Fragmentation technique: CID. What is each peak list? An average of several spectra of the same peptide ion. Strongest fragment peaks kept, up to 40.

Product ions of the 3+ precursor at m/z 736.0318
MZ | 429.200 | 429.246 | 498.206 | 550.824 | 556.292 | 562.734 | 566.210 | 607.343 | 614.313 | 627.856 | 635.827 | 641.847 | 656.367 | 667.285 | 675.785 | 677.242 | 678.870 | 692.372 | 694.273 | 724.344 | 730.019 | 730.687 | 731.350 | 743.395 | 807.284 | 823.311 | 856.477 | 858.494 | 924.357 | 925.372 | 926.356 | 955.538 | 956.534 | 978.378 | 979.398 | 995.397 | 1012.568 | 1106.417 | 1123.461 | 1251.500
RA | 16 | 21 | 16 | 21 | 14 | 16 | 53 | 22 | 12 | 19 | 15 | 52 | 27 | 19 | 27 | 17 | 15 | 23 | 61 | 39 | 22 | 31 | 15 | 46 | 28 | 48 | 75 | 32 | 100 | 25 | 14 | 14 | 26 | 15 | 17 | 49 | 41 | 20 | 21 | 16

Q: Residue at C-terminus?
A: Lysine, K.

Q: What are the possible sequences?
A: {"KEVIWSIVGAQATEQGDC[+57.0215]SK": 0.99}

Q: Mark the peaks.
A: 498.206 -> y9++, 566.210 -> y5, 641.847 -> b12++, 656.367 -> b5, 667.285 -> y13-NH3++, 675.785 -> y13++, 677.242 -> y6-NH3, 692.372 -> b13++, 694.273 -> y6, 730.019 -> prec-H2O+++, 743.395 -> b6, 823.311 -> y7, 856.477 -> b7, 924.357 -> y8, 925.372 -> y8 isotope, 955.538 -> b8, 978.378 -> y9-NH3, 995.397 -> y9, 1012.568 -> b9, 1106.417 -> y10-NH3, 1123.461 -> y10, 1251.500 -> y12